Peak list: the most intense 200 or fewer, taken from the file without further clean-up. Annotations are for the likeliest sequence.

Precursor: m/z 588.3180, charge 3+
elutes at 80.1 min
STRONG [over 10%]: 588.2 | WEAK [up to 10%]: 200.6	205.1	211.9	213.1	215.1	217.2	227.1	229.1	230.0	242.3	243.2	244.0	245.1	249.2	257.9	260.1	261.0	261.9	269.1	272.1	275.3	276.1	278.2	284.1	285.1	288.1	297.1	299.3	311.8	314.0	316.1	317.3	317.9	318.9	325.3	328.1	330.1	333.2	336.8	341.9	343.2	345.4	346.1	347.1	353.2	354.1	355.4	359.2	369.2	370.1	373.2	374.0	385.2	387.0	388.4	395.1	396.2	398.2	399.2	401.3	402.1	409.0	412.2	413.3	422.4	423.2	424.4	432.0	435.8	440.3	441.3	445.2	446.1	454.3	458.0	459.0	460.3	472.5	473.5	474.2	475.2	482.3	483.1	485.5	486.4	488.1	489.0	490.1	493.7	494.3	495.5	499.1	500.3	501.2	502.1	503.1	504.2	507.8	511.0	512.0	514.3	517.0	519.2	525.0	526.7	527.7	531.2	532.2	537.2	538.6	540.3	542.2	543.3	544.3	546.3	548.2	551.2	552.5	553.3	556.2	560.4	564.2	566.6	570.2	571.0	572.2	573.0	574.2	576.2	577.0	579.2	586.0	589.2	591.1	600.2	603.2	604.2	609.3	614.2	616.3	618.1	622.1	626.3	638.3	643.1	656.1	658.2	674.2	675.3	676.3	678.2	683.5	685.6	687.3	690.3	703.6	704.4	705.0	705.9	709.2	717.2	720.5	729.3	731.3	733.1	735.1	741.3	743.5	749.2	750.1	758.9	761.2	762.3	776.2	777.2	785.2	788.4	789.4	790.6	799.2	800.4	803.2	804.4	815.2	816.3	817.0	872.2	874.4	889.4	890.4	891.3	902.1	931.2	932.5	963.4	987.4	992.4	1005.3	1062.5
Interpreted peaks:
- y2 +LR, 288.1
- y4 +ML, 532.2
- y5 +A, 603.2
- y6 +A, 674.2
- y7 +S, 761.2
- y8 +L, 874.4
- y9 +I, 987.4
- b8, 776.2
- b8(2+), 388.4
- b9 +I, 889.4
- b10(2+) +L, 502.1
- y7 isotope, 762.3
- b8 isotope, 777.2
- b9 isotope, 890.4
First choice: GM[+15.9949]ANPFAAILSAAMLLR (confidence 99%)
PTMs: oxidation on M2
Formula: C78H131N21O21S2
Precursor mass error: +2.9 ppm
Backbone bonds with an ion: 7 of 16
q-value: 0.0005
Source protein: 3-isopropylmalate dehydrogenase (leuB, P05645)
Position in protein: 291-307
Species: Bacillus subtilis
Precursor neutral mass: 1761.932 Da
Stretches of unproven order: G1-A8, M14-L15, L16-R17

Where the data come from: Biological source: Bacillus subtilis subsp. subtilis NCIB 3610 = ATCC 6051 = DSM 10. Recorded for this sample: strain: NCIB 3610; material: pellicle biofilm cells; time: 28 h. Protease for the digest: trypsin. The fragments were produced by HCD. MS2 resolution: low (0.5 m/z tolerance).